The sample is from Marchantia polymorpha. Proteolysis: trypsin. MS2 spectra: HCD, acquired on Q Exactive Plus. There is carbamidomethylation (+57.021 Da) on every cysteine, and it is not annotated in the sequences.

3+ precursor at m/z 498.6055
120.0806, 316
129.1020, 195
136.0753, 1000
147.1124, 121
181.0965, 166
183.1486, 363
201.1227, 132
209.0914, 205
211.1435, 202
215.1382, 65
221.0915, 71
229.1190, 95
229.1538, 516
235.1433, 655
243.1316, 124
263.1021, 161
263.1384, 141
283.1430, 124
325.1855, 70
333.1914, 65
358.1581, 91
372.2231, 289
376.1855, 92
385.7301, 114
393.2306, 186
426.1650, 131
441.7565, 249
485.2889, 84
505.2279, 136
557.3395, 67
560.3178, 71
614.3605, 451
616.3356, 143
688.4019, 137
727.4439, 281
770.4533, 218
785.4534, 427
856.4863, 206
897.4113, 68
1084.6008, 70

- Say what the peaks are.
  y1 +K (147.11) | y4 +PAG (372.22) | y6 +GK (557.34) | y7 +G (614.36) | y8 +I (727.44) | y9 +E (856.49) | y10 2+ +I (485.29) | y11 +D (1084.60) | y12 2+ +F (616.34) | b2 +VY (263.14) | y1-H2O (129.10) | a2 (235.14) | internal-DI-CO (201.12) | internal-IE-CO (215.14) | internal-DI (229.12) | internal-IE (243.13) | internal-FD (263.10) | internal-DIE (358.16) | internal-FDI (376.19) | internal-YFD (426.17) | internal-FDIE (505.23) | immonium F (120.08) | immonium Y (136.08)

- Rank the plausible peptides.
  VYFDIEIGGKPAGK
Certainty: firm, 99%

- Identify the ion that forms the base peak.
  The ion observed at m/z 136.0753 is immonium Y. It represents the immonium ion of tyrosine.

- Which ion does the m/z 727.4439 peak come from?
  That's y8 at m/z 727.4439, in other words the last 8 residues (IGGKPAGK), charge 1+.

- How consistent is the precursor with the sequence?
  The error is +1.4 ppm, given a calculated m/z of 498.6048.

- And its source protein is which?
  Peptidyl-prolyl cis-trans isomerase (AXG93_2024s1080, A0A176VMJ6), residues 114 to 127; the same sequence is also encoded elsewhere (other genes: 1).